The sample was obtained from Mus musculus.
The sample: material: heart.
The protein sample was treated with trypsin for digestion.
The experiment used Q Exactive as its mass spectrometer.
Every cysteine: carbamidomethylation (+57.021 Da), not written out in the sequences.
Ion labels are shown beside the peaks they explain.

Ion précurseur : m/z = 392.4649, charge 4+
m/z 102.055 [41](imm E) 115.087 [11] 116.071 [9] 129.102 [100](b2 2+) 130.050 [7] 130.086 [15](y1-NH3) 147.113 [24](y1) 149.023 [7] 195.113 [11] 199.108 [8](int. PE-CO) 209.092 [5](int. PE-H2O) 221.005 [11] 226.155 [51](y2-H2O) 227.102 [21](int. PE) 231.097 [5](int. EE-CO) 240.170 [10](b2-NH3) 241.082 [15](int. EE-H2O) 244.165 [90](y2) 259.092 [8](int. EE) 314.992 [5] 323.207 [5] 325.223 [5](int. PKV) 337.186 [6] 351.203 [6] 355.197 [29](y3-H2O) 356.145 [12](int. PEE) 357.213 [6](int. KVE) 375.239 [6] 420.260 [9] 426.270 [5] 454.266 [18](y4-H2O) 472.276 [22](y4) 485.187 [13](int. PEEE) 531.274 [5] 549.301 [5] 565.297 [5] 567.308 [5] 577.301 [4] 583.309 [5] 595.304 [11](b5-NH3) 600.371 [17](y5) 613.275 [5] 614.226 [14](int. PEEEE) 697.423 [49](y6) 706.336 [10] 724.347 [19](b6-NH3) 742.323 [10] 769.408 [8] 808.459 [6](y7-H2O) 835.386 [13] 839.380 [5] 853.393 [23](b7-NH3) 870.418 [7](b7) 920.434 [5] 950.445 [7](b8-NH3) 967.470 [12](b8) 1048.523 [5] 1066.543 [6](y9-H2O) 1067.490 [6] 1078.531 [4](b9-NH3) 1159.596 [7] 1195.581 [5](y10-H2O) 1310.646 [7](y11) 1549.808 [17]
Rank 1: KKPEEEEPKVEPK, confident, 99%
Modifications: none; Formula: C69H115N17O24; Matched intensity: 76%; Cleavages seen: 6 of 12; Source protein: Titin (Ttn, A2ASS6); Position in protein: 12746-12758; Observed mass: 1565.830 Da; Order not fixed by the main ion series: P3-E7, V10-E11